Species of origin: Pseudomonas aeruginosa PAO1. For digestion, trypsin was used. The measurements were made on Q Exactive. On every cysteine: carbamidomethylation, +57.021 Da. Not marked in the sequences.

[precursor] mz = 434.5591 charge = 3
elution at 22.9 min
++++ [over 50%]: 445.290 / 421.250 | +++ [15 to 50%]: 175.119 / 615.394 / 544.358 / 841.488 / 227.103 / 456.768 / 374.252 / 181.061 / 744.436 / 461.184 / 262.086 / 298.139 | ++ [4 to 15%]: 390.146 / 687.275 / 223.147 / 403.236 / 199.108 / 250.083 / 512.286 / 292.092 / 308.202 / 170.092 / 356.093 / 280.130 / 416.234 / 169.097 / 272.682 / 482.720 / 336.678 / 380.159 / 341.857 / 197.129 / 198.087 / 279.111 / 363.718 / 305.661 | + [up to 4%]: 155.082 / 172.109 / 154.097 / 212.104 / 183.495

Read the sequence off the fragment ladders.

Since the precursor at m/z 434.5591 has charge 3+, its neutral mass is 1300.655 Da.

y fragments, read from the C-terminus, starting with one water and one proton (19.018):
y1 175.119: +156.101 = R
y3 374.252: +199.133 = possibly A + K
y4 445.290: +71.038 = A
y5 544.358: +99.068 = V
y6 615.394: +71.036 = A
y7 744.436: +129.042 = E
y8 841.488: +97.052 = P
From the last y ion to the whole peptide (MH+): 460.17 = an unassigned stretch

We read the b series from the N-terminus, starting from a proton (1.007):
b2 262.086: +261.079 = possibly C(+57.02) + T, or M(+15.99) + N
b3 390.146: +128.060 = Q
b4 461.184: +71.038 = A
b6 687.275: +226.091 = possibly E + P

So far the sequence reads <gap 261.079>QAPEAVA<gap 199.133>R, with masses in place of the unread parts.

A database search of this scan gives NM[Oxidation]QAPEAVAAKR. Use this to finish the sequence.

Gap 261.079 -> NM[Oxidation] (261.078)
Gap 199.133 -> AK (199.132)
The whole peptide comes to 1300.656 Da, against 1300.655 measured.

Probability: 0.99
Fragment matches: 175.119 (y1); 374.252 (y3); 445.290 (y4); 223.147 (y4^2); 544.358 (y5); 272.682 (y5^2); 615.394 (y6); 308.202 (y6^2); 744.436 (y7); 841.488 (y8); 421.250 (y8^2); 456.768 (y9^2); 262.086 (b2); 390.146 (b3); 461.184 (b4); 687.275 (b6); 363.718 (y7-18^2); 512.286 (y10-17^2); 198.087 (b2-64); 169.097 (internal AP); 199.108 (internal PE-28); 227.103 (internal PE); 280.130 (internal APE-18); 298.139 (internal APE)